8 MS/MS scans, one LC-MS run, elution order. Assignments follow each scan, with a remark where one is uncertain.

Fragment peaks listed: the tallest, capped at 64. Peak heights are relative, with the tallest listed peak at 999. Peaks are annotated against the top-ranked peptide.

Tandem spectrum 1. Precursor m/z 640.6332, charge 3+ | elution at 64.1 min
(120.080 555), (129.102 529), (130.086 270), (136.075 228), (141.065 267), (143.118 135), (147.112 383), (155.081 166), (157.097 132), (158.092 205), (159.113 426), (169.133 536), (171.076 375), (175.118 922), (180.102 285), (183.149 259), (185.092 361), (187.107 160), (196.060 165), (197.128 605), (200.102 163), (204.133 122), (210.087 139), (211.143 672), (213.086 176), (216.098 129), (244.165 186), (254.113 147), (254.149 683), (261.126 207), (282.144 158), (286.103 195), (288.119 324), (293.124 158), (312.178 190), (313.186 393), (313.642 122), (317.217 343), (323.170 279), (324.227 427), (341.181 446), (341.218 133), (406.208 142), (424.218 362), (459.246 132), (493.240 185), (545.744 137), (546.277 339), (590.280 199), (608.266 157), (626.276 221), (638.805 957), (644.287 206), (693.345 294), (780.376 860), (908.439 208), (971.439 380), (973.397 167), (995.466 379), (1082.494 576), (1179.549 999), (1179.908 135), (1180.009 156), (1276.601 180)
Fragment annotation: y(1) 175.118, y(2) 312.178, y(3) 459.246, y(4) 546.277, y(5) 693.345, y(6) 780.376, y(7) 908.439, y(8) 995.466, y(9) 1082.494, y(10) 1179.549, y(10)++ 590.280, y(11) 1276.601, y(11)++ 638.805, b(2) 197.128, b(3) 254.149, b(4) 341.181, b(7) 644.287, y(1)-NH3 158.092, b(4)-H2O 323.170, b(5)-H2O 424.218, b(7)-H2O 626.276, a(2) 169.133, a(4) 313.186, int. PS-CO 157.097, int. PS 185.092, int. DP 213.086, int. SQ 216.098, int. PPS 282.144, imm F 120.080
Proposed peptide: (+26)-LGGSTSDPPSSQSFSFHR (highly likely)
Modified residues: an acetaldehyde adduct on the N-terminus
Calculated monoisotopic mass: 1918.8810 Da
Precursor mass error: -1.7 ppm
Explained intensity: 58%
Bonds covered: 14 of 17
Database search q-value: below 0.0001

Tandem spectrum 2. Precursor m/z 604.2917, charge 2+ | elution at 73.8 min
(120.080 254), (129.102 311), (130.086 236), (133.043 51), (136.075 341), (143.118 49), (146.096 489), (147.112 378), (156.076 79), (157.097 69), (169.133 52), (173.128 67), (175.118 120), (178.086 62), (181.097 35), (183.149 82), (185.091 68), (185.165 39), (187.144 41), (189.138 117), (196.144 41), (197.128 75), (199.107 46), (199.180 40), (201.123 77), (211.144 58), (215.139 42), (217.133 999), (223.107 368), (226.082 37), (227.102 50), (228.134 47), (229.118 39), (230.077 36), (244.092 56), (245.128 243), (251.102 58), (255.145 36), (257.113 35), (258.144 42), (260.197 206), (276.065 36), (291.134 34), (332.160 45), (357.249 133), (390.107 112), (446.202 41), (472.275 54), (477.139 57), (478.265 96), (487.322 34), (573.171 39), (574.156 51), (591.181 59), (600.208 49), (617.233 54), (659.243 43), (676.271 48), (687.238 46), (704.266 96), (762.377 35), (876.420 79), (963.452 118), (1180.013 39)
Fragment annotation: y(1) 147.112, y(2) 260.197, y(4) 487.322, y(6) 762.377, y(8) 876.420, y(9) 963.452, b(2) 245.128, b(3) 332.160, b(5) 446.202, y(1)-H2O 129.102, y(1)-NH3 130.086, a(1) 146.096, a(2) 217.133, int. NL 228.134, int. DN 230.077, int. C(cam)D 276.065, int. C(cam)DN 390.107, imm F 120.080, imm C(cam) 133.043
Proposed peptide: (+26)-FASGGC(cam)DNLIK (highly likely)
Modified residues: an acetaldehyde adduct on the N-terminus and carbamidomethylation on C6
Calculated monoisotopic mass: 1206.5703 Da
Precursor mass error: -1.2 ppm
Explained intensity: 54%
Bonds covered: 6 of 10
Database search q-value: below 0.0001

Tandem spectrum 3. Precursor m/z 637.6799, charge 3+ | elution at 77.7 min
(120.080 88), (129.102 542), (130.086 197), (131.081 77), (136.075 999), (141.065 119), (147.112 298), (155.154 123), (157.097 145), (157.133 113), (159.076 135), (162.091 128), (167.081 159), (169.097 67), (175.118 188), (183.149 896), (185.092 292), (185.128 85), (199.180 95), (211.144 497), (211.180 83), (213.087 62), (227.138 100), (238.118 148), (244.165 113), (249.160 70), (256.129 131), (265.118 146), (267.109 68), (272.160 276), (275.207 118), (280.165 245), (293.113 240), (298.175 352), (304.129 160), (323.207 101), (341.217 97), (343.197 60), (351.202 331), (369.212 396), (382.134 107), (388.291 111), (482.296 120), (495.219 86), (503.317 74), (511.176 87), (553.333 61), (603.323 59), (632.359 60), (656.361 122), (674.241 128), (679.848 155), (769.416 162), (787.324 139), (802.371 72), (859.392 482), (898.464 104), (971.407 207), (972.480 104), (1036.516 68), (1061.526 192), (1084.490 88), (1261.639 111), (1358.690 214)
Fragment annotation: y(1) 147.112, y(2) 275.207, y(3) 388.291, y(4) 503.317, y(5) 632.359, y(6) 769.416, y(7) 898.464, y(8) 1061.526, y(10) 1261.639, y(11) 1358.690, y(11)++ 679.848, b(2) 211.144, b(3) 298.175, b(4) 369.212, b(5) 482.296, b(6) 553.333, y(1)-H2O 129.102, y(1)-NH3 130.086, b(3)-H2O 280.165, b(4)-H2O 351.202, a(2) 183.149, a(4) 341.217, int. AS-CO 131.081, int. AS-H2O 141.065, int. PS-CO 157.097, int. AL-CO 157.133, int. AS 159.076, int. PS-H2O 167.081, int. AP 169.097, int. PS 185.092, int. AL 185.128, int. APS-H2O 238.118, int. APS 256.129, int. YE-CO 265.118, int. EH 267.109, int. SAL 272.160, int. YE 293.113, int. ASAL 343.197, int. HED 382.134, int. HEDI 495.219, int. EHED 511.176, imm Y 136.075
Proposed peptide: (+26)-LASALAPSIYEHEDIKK (highly likely)
Modified residues: an acetaldehyde adduct on the N-terminus
Calculated monoisotopic mass: 1910.0149 Da
Precursor mass error: +1.5 ppm
Explained intensity: 76%
Bonds covered: 14 of 16
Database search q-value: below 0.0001

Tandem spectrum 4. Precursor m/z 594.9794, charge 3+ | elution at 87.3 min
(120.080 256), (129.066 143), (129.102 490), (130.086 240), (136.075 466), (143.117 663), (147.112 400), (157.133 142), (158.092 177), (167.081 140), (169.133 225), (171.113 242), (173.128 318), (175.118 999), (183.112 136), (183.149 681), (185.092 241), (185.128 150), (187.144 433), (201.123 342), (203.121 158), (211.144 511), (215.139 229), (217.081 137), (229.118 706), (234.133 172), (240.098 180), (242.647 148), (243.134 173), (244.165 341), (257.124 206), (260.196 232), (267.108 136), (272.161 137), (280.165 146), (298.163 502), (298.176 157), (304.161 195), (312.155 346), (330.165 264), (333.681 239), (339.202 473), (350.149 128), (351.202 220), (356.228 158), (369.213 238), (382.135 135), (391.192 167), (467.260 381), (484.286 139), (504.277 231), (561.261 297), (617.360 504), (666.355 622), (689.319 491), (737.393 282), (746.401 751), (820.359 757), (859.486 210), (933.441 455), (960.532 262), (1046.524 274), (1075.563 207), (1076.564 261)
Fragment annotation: y(1) 175.118, y(2) 304.161, y(4) 561.261, y(5) 689.319, y(6) 820.359, y(7) 933.441, y(8) 1046.524, b(2) 211.144, b(3) 339.202, b(4) 467.260, b(6) 666.355, b(7) 737.393, y(1)-NH3 158.092, a(2) 183.149
Proposed peptide: (+26)-LAQQQAALLMQQEER (highly likely)
Modified residues: an acetaldehyde adduct on the N-terminus
Calculated monoisotopic mass: 1781.9094 Da
Precursor mass error: +3.9 ppm
Explained intensity: 33%
Bonds covered: 11 of 14
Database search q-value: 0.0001

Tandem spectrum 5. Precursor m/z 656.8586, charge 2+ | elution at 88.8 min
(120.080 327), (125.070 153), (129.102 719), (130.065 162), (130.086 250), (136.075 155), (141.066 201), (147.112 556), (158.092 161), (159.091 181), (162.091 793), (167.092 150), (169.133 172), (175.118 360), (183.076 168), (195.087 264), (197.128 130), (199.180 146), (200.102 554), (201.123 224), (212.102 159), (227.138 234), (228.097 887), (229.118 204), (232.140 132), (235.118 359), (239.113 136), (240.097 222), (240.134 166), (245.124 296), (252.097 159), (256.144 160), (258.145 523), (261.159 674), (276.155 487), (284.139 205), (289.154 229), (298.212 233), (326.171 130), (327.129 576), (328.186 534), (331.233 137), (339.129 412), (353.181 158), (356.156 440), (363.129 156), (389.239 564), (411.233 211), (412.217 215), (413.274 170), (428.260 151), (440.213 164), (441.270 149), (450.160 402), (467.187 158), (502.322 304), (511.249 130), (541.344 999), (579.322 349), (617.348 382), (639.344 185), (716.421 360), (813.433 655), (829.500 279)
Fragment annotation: y(1) 147.112, y(2) 276.155, y(3) 389.239, y(4) 502.322, y(5) 617.348, y(6) 716.421, y(7) 829.500, b(2) 228.097, b(3) 356.156, y(1)-H2O 129.102, y(1)-NH3 130.086, y(2)-H2O 258.145, b(3)-NH3 339.129, b(4)-NH3 467.187, a(2) 200.102, int. LVD 328.186, int. LVDI 441.270
Proposed peptide: (+26)-SNQQLVDIIEK (more likely than not)

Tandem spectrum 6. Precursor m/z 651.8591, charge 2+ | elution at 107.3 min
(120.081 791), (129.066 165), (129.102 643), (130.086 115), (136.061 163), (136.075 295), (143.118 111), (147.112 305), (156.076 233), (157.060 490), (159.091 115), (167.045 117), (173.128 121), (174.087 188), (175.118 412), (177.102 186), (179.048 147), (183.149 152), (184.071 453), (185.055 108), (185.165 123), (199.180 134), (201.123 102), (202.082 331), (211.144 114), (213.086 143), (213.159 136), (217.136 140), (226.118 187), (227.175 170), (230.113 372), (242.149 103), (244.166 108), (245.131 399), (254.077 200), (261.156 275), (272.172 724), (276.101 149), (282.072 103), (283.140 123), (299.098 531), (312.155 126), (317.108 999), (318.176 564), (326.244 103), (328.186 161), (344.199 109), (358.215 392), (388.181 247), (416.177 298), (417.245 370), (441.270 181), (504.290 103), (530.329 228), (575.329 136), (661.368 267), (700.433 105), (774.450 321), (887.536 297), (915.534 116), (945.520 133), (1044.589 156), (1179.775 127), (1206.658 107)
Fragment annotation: y(1) 147.112, y(2) 261.156, y(3) 318.176, y(4) 417.245, y(5) 530.329, y(6) 661.368, y(7) 774.450, y(8) 887.536, b(2) 202.082, b(3) 317.108, b(4) 416.177, y(1)-H2O 129.102, y(1)-NH3 130.086, b(2)-H2O 184.071, b(3)-H2O 299.098, a(2) 174.087, a(4) 388.181, int. VII 326.244, int. DVI 328.186, int. MLV 344.199, int. IIM 358.215, int. DVII 441.270
Proposed peptide: (cam)-GSDVIIMLVGNK (more likely than not)

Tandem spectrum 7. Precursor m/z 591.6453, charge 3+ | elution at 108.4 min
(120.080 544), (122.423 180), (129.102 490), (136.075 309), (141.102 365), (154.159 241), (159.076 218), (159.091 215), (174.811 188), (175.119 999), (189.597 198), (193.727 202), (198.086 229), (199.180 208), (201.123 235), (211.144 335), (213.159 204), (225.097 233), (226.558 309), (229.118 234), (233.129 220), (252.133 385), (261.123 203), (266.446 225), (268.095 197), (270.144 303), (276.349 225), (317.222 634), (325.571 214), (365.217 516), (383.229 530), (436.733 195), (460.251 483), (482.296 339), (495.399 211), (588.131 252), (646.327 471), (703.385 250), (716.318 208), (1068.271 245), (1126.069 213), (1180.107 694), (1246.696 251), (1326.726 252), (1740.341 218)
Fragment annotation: y(1) 175.119, y(4) 460.251, y(5) 646.327, b(3) 270.144, b(4) 383.229, b(5) 482.296, b(3)-H2O 252.133, b(4)-H2O 365.217, a(2) 141.102, imm W 159.091
Proposed peptide: (+26)-AATIVATSEGSLWGLDR (about even)

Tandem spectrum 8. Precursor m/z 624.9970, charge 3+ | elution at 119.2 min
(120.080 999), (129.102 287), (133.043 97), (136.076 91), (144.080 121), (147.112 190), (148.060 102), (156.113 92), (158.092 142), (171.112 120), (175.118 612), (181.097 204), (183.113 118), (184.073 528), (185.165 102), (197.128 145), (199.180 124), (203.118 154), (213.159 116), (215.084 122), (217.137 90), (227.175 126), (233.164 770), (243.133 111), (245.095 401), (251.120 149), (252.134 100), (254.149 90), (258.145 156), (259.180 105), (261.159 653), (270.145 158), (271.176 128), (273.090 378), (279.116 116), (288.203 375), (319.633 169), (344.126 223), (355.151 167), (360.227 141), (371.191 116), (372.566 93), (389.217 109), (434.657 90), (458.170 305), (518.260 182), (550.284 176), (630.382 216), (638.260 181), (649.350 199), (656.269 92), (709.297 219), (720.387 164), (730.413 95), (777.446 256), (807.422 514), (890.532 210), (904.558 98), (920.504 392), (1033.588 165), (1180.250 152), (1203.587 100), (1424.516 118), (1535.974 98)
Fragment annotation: y(1) 175.118, y(2) 288.203, y(4) 550.284, y(5) 649.350, y(6) 720.387, y(7) 807.422, y(8) 920.504, y(9) 1033.588, b(2) 273.090, b(3) 344.126, b(4) 458.170, b(6) 656.269, y(1)-NH3 158.092, y(2)-NH3 271.176, b(6)-H2O 638.260, b(7)-H2O 709.297, a(2) 245.095, int. PTA-H2O 252.134, int. SAV 258.145, int. PTA 270.145
Proposed peptide: (+26)-DMANPTALLLSAVMMLR (highly likely)
Modified residues: an acetaldehyde adduct on the N-terminus
Calculated monoisotopic mass: 1871.9671 Da
Precursor mass error: +1.1 ppm
Explained intensity: 38%
Bonds covered: 12 of 16
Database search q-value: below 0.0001

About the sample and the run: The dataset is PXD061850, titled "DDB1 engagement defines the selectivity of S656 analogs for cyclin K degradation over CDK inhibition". Derived from Homo sapiens. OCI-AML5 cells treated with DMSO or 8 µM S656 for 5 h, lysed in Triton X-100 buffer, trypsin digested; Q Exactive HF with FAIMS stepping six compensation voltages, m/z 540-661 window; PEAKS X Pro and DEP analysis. Experimental condition: strain: OCI-AML5; material: cells. The peptides come from proteins digested with trypsin. For these measurements the instrument was Q Exactive HF and fragmentation was done by HCD.